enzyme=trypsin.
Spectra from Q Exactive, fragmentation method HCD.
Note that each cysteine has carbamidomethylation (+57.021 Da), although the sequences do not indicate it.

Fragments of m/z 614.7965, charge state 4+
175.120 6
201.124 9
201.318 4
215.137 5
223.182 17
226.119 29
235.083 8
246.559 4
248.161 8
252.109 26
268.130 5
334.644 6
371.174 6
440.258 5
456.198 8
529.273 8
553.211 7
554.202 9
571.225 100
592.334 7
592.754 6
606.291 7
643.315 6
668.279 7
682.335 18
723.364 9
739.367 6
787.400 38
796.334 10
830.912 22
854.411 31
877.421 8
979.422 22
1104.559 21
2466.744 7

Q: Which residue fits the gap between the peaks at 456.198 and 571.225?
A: The gap is 115.027, which matches aspartate (D), residue mass 115.027.

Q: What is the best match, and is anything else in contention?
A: NHGFDPQSPLCVHIMMSGTVTK
Reliability: 99%

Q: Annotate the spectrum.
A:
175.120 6 unknown
201.124 9 TV internal
201.318 4 unknown
215.137 5 unknown
223.182 17 unknown
226.119 29 PQ internal
235.083 8 b2-NH3
246.559 4 unknown
248.161 8 y2
252.109 26 b2
268.130 5 unknown
334.644 6 b6²⁺
371.174 6 PLC internal
440.258 5 unknown
456.198 8 b4
529.273 8 unknown
553.211 7 b5-H2O
554.202 9 b5-NH3
571.225 100 b5
592.334 7 y6
592.754 6 unknown
606.291 7 unknown
643.315 6 unknown
668.279 7 b6
682.335 18 y12²⁺
723.364 9 y7
739.367 6 unknown
787.400 38 y14²⁺
796.334 10 b7
830.912 22 y15²⁺
854.411 31 y8
877.421 8 unknown
979.422 22 unknown
1104.559 21 y10
2466.744 7 unknown

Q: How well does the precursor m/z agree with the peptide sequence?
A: Error in ppm: +5.0 (calculated m/z 614.7934).